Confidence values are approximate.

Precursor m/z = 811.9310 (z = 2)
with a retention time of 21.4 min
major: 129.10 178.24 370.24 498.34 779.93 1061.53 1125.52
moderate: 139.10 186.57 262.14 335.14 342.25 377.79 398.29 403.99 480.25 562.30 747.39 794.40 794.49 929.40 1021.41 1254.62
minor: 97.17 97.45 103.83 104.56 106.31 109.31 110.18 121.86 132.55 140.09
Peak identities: 129.10 y1-H2O | 262.14 y2 | 342.25 a4 | 370.24 b4 | 498.34 b5 | 779.93 precursor-CH4SO^2+ | 929.40 y8 | 1061.53 y10-CH4SO | 1125.52 y10
Best hit: KGLAKPVGAM[Oxidation]TQYDK [90%]
Mods: oxidation on M10; Chemical formula: C71H119N19O22S; Precursor error: -1.4 ppm; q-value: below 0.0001; Precursor neutral mass: 1621.847 Da

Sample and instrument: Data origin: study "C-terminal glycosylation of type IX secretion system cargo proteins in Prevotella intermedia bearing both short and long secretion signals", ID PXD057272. The sample derives from Prevotella intermedia ATCC 25611 = DSM 20706. Protease: trypsin. Instrument = Orbitrap Fusion Lumos.